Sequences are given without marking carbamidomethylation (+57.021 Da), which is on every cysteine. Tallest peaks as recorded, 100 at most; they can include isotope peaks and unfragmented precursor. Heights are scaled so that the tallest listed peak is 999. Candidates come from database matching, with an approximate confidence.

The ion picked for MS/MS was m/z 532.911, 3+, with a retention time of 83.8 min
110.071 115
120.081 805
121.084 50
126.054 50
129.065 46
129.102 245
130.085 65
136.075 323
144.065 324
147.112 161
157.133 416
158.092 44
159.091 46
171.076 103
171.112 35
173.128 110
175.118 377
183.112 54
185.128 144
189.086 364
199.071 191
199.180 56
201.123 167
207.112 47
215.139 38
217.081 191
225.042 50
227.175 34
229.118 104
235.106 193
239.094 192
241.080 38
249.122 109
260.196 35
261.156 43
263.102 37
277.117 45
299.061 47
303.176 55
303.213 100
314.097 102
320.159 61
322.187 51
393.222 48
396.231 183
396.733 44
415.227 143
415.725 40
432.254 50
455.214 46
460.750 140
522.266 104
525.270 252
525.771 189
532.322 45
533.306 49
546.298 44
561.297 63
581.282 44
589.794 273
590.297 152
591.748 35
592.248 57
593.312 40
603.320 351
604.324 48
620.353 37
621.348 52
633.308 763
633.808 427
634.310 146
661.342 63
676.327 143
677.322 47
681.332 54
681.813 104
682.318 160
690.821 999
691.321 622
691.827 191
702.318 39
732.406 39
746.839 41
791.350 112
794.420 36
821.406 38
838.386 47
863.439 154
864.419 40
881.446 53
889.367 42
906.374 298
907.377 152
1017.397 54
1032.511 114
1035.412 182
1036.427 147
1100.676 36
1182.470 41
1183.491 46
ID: DTDSEEELREAFR 50% / DTDSEEEIREAFR 50%
I/L variants: identical fragment masses.
Observed mass: 1595.711 Da
Annotated peaks (best match): 175.12 y1, 322.19 y2, 393.22 y3, 522.27 y4, 396.23 y6^2+, 460.75 y7^2+, 525.27 y8^2+, 589.79 y9^2+, 633.31 y10^2+, 690.82 y11^2+, 217.08 b2, 158.09 y1-NH3, 661.34 y5-NH3, 1032.51 y8-NH3, 581.28 y9-NH3^2+, 681.81 y11-H2O^2+, 199.07 b2-H2O, 314.10 b3-H2O, 189.09 a2, 120.08 F immonium, 121.08 F immonium isotope, 396.73 y6^2+ isotope, 525.77 y8^2+ isotope, 590.30 y9^2+ isotope, 633.81 y10^2+ isotope, 634.31 y10^2+ 2nd isotope, 682.32 y11-H2O^2+ isotope, 691.32 y11^2+ isotope, 691.83 y11^2+ 2nd isotope
Another precursor seems to contribute: AILDFEDDDEEKR/3 at m/z 532.25, with 185.13 b2, 303.21 y2, 432.25 y3, 561.30 y4, 676.33 y5, 791.35 y6, 906.37 y7

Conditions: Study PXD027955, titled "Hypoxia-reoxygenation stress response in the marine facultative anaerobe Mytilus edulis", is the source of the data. Species sampled: Mytilus edulis. Experimental condition: material: digestive gland mitochondria; extract: phosphoprotein enrichment; treatment: normoxic control. Protease: trypsin. The mass spectrometer used for acquisition was Q Exactive.